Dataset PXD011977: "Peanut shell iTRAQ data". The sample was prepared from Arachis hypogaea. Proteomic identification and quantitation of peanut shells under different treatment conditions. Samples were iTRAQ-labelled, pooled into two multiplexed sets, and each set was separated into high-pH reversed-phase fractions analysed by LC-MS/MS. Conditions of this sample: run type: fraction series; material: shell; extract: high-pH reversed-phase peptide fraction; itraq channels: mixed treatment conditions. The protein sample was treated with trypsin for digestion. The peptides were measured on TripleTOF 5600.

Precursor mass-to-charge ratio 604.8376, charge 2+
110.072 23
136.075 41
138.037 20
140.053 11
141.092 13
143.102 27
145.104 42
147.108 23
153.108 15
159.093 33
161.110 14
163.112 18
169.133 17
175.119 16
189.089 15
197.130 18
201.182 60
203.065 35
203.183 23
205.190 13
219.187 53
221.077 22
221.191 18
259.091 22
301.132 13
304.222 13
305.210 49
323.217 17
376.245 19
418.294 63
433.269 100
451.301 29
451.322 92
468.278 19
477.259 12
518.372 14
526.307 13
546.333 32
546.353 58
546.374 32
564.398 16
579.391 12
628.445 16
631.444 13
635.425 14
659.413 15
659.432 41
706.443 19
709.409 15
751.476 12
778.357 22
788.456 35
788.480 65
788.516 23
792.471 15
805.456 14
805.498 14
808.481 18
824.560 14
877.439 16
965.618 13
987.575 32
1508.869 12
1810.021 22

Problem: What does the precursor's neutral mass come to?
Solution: Mass (neutral) 1207.661 Da, computed as (m/z − 1.00728) × 2.

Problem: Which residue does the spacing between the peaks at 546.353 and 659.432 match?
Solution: The gap amounts to 113.079; the matching residue is leucine or isoleucine (L/I) at residue mass 113.084.

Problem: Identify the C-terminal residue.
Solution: The residue is serine (S).

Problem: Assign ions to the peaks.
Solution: 221.077 -> y2 +DS, 433.269 -> b1 +[+304.2054]-Q, 546.353 -> b2 +L, 659.432 -> b3 +I, 788.480 -> b4 +E, 203.065 -> y2-H2O, 631.444 -> a3, 305.210 -> tag ion

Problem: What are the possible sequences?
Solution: [+304.2054]-QLIELSDS
Confidence: very strong, 98%

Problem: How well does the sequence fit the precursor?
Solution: Calculated m/z 604.8374 implies an error of +0.3 ppm.